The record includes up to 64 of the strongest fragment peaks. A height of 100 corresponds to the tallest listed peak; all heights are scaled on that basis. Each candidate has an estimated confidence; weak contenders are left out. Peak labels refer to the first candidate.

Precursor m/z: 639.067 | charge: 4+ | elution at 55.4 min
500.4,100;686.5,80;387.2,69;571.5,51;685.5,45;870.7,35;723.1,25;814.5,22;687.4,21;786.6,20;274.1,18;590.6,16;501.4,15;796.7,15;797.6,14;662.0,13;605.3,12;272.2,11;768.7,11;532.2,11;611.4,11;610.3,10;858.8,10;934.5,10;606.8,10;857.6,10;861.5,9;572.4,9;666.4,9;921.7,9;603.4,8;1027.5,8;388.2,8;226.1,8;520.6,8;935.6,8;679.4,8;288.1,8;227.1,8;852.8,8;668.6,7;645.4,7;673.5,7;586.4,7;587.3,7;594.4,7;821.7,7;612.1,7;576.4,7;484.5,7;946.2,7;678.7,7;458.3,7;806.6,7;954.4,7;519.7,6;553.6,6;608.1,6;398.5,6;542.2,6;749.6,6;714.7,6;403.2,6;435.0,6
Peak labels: y2 = 274.1, y3 = 387.2, y4 = 500.4, y5 = 571.5, y6 = 686.5, y7 = 814.5, b3 = 403.2, b4 = 532.2, b5 = 645.4, b7 = 921.7, b12^2+ = 768.7, b14^2+ = 870.7, b15^2+ = 934.5, b16^3+ = 662.0, b17^2+ = 1027.5, b17^3+ = 685.5, b2-NH3 = 226.1, b14-H2O^2+ = 861.5, y3 isotope = 388.2, y4 isotope = 501.4, y5 isotope = 572.4, y6 isotope = 687.4
Candidate sequences:
1. KNC(+57.02)ELFEKHGEYGFQN(+0.98)ALIVR, possible, 40%
2. KN(+0.98)C(+57.02)ELFEKHGEYGFQNALIVR, unlikely, 15%
3. KNC(+57.02)ELFEKHGEYGFQ(+0.98)NALIVR, unlikely, 15%
Same sequence; the site is what is uncertain.

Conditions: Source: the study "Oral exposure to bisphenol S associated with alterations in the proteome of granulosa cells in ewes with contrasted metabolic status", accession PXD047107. Sample from Ovis aries. Experimental condition: strain: Ile-de-France; material: granulosa cells from preovulatory follicles; fraction: gel band 2. Proteolysis: trypsin. The instrument was LTQ Orbitrap Velos. Expect fragment mass errors of up to 0.5 m/z.